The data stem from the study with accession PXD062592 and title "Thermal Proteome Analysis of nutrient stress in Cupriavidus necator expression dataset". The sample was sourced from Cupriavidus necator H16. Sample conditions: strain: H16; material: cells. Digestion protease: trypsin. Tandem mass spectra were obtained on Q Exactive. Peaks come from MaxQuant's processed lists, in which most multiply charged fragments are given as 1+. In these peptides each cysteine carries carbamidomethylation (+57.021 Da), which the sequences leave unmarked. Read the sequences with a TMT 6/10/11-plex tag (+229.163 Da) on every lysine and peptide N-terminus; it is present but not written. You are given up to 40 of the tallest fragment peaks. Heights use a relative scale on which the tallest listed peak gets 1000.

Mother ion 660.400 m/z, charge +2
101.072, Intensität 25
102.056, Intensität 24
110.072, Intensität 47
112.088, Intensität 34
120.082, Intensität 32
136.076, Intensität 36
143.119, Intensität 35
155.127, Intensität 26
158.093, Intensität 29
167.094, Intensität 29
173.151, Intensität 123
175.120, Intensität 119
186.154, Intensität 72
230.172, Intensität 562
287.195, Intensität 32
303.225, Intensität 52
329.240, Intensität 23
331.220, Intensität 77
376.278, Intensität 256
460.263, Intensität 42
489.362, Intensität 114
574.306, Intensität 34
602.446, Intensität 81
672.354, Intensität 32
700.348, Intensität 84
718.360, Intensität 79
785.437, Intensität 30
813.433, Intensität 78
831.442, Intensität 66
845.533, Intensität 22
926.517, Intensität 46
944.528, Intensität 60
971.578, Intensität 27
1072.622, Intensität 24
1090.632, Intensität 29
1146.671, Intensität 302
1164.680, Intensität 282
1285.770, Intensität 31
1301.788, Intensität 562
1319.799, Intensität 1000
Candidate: TENSGLLK
P(correct): 0.99
Not ruled out: none
Mods: only the fixed ones | Theoretical neutral mass: 1318.7862 Da | Share of listed intensity explained: 58% | Bond coverage: 6 of 7 | Source protein: ABC-type transporter, periplasmic component: SulT family (H16_A1019, Q0KCW0) | Location: 41-48 | Observed mass: 1318.785 Da | Specificity: one end was not made by the enzyme | Residues the ladder does not order: S4-G5
Identified fragments: 376.278 y1 +K, 489.362 y2 +L, 602.446 y3 +L, 331.220 b1 +T, 460.263 b2 +E, 574.306 b3 +N, 718.360 b5 +SG, 831.442 b6 +L, 944.528 b7 +L, 971.578 y7-H2O, 700.348 b5-H2O, 813.433 b6-H2O, 926.517 b7-H2O, 303.225 a1, 1319.799 precursor, 102.056 E immonium, 230.172 cleaved tag